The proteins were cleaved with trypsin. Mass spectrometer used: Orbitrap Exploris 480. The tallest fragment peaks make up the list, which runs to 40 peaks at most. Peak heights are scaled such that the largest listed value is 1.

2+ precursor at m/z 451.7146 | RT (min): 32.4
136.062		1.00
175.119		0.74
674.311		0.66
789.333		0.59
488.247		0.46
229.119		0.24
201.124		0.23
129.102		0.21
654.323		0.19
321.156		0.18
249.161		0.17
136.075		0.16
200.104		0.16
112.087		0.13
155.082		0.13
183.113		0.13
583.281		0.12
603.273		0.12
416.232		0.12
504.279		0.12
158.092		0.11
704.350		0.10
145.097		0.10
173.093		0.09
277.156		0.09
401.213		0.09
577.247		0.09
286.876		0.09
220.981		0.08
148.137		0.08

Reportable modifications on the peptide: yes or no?
Nope.

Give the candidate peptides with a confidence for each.
LDADSPER
Estimated confidence: secure
Not ruled out: none

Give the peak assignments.
175.119 = y1, 401.213 = y3, 488.247 = y4, 603.273 = y5, 674.311 = y6, 789.333 = y7, 229.119 = b2, 158.092 = y1-NH3, 201.124 = a2, 112.087 = immonium R-NH3

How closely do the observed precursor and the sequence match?
The calculated value is m/z 451.7143, and the resulting error is +0.6 ppm.

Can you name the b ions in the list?
b2.

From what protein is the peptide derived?
Increased recombination centers protein 19 (IRC19, Q07843), residues 37 to 44.